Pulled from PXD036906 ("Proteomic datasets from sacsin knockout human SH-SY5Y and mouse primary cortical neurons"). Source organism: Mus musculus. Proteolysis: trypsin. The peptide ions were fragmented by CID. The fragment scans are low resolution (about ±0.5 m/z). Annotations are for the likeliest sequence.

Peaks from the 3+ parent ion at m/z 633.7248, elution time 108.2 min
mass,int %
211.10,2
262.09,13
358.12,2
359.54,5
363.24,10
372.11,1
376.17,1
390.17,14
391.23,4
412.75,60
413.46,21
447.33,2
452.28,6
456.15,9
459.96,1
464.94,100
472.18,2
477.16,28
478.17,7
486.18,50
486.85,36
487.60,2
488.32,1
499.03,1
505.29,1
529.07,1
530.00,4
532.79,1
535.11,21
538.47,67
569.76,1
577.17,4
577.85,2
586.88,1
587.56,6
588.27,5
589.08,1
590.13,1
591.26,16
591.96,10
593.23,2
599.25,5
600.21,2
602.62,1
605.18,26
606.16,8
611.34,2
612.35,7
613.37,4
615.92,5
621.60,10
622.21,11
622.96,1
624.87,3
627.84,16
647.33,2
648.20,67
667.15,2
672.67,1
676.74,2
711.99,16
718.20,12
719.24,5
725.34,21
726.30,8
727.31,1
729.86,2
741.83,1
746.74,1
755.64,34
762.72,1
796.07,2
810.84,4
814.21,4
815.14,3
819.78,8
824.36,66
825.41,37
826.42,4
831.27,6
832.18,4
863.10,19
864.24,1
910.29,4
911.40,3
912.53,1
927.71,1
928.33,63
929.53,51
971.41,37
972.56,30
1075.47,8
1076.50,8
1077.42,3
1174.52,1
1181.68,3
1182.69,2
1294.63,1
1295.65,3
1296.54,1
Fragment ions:
y2 262.09
y3 390.17
y4 477.16
y5 605.18
y6 718.20
y6++ 359.54
y7 831.27
y8 928.33
y8++ 464.94
y9 1075.47
y9++ 538.47
b4 612.35
b5 725.34
b5++ 363.24
b6 824.36
b6++ 412.75
b7 971.41
b7++ 486.18
b8++ 535.11
b9 1181.68
b9++ 591.26
b10++ 648.20
b11++ 711.99
b12++ 755.64
b14++ 863.10
a2 358.12
y8-NH3++ or y8-H2O++ 456.15
p-H2O+++ 627.84
y3 isotope 391.23
y4 isotope 478.17
y5 isotope 606.16
b4 isotope 613.37
y6 isotope 719.24
b5 isotope 726.30
b6 isotope 825.41
y7 isotope 832.18
b9 isotope 1182.69
First choice: [+229.1629]-VGLLLVFPLIQSQSR
Estimated probability: 0.99
Modifications: a TMT 6/10/11-plex tag on the N-terminus; Chemical formula: C86[13C]4H152N21[15N]O22; Mass error: -1.6 ppm; Protein: HECT domain E3 ubiquitin protein ligase 4 (Hectd4, E9Q2E4); Species: Mus musculus; Precursor neutral mass: 1898.153 Da